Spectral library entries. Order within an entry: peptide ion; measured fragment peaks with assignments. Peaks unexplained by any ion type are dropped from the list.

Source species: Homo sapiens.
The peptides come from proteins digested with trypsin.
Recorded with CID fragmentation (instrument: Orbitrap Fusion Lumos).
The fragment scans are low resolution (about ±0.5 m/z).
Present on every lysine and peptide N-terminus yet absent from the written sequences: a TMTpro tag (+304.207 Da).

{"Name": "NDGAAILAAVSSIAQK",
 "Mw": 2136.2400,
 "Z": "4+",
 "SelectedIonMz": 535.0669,
 "data": [[515.7,100,"b8++"],[646.4,65,"y10++"],[589.9,50,"y9++"],[703.2,30,"y11++"],[600.8,19,"b10++"],[579.3,16,"y2+"]]}
Posterior probability: 0.99

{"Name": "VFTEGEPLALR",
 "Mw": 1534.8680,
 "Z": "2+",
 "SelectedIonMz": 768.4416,
 "data": [[404.1,100,"b1+"],[967.3,45,"b6+"],[569.2,44,"y5+"],[1132.4,35,"y10+"],[405.0,34,"b1+ iso1"],[759.2,26,"precursor-H2O++"],[755.3,20,"y7+"],[376.2,17,"a1+"],[985.4,10,"y9+"],[652.2,10,"b3+"],[781.4,7,"b4+"]]}
Posterior probability: 0.95